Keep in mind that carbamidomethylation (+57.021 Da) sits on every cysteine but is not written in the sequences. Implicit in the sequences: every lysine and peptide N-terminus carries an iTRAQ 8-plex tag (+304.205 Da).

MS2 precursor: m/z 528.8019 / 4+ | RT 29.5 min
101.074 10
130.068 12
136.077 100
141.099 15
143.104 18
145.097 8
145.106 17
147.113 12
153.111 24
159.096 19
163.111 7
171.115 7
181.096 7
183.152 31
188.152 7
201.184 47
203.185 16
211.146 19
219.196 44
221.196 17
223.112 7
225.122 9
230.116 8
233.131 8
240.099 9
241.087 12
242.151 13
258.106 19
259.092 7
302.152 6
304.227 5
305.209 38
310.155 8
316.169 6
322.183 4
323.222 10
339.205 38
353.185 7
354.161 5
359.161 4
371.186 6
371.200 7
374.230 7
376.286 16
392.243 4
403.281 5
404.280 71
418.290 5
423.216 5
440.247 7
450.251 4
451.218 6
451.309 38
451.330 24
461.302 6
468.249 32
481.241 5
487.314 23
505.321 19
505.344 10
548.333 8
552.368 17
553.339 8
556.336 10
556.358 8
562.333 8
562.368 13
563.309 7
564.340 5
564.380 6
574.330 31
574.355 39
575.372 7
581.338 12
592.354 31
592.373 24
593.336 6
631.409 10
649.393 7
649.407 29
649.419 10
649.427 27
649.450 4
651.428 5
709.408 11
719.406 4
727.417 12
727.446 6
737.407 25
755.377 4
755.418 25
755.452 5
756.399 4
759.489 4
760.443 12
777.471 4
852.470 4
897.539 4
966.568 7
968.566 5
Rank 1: VTSYPLQELQPTK (prob. 0.99)
Mods: only the fixed ones; Formula: C82[13C]14H158N22[15N]2O28; Theoretical neutral mass: 2111.2088 Da; Error: -14.3 ppm; Backbone bonds with an ion: 10 of 12; Neutral mass: 2111.178 Da; Residues the ladder does not order: Q7-L9
Explained peaks: 451.309 [y1 +K] | 552.368 [y2 +T] | 649.419 [y3 +P] | 777.471 [y4 +Q] | 574.330 [y7^2 +QEL] | 404.280 [b1 +V] | 505.321 [b2 +T] | 592.354 [b3 +S] | 755.418 [b4 +Y] | 852.470 [b5 +P] | 631.409 [y3-H2O] | 760.443 [y4-NH3] | 487.314 [b2-H2O] | 574.355 [b3-H2O] | 737.407 [b4-H2O] | 376.286 [a1] | 440.247 [int(LQPT)] | 136.077 [imm(Y)] | 305.209 [whole tag]

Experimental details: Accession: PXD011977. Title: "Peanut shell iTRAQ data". Sample from Arachis hypogaea. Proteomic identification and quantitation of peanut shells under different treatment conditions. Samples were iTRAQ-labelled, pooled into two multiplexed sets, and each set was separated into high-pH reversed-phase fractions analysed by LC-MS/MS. Conditions of this sample: run type: fraction series; material: shell; extract: high-pH reversed-phase peptide fraction; itraq channels: mixed treatment conditions. Protease used: trypsin. Acquisition was done on TripleTOF 5600.